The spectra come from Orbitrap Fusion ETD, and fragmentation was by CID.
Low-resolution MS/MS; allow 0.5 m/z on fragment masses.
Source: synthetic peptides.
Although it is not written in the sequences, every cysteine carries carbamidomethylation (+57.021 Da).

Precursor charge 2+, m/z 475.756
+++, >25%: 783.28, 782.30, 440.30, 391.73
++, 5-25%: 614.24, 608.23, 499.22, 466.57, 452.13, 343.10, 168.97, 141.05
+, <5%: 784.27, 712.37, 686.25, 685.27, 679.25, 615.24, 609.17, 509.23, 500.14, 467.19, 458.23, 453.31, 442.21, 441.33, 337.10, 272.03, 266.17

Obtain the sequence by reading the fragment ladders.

Given a precursor m/z of 475.756 and a charge of 2+, the neutral mass equals 949.497 Da.

y series, reading in from the C-terminus, initial value water plus a proton (19.018):
y2 272.03: +253.01 = a mass that would fit P + R
y3 343.10: +71.07 = A
y4 442.21: +99.11 = V
y5 499.22: +57.01 = G
y6 614.24: +115.02 = D
y7 685.27: +71.03 = A
y8 782.30: +97.03 = P
Step from the last y ion to MH+: 168.20 = a mass that would fit A + P

b series, N-terminal end first, starting from the mass of a proton (1.007):
b2 168.97: +167.96 = a mass that would fit A + P
b4 337.10: +168.13 = a mass that would fit A + P
b5 452.13: +115.03 = D
b 608.23: +156.10 = a mass that would fit R, or G + V
b 679.25: +71.02 = A
Subtracting water and the last b ion from MH+: 253.24 = a mass that would fit P + R

What the steps support is (167.96 Da)PADGVA(253.01 Da); they leave the rest open.

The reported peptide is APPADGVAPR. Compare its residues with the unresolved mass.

167.96: AP, 168.090 by calculation
253.01: PR, 253.154 by calculation
Calculated mass 949.498 Da; observed 949.497 Da.

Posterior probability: 0.99
Explained peaks: y2 (272.03), y3 (343.10), y4 (442.21), y5 (499.22), y6 (614.24), y7 (685.27), y8 (782.30), y8^2+ (391.73), y9^2+ (440.30), b2 (168.97), b4 (337.10), b5 (452.13), b7 (608.23), b8 (679.25), a2 (141.05), prec-18^2+ (466.57), b5 isotope (453.31), y5 isotope (500.14), b7 isotope (609.17), y6 isotope (615.24), y7 isotope (686.25), y8 isotope (783.28)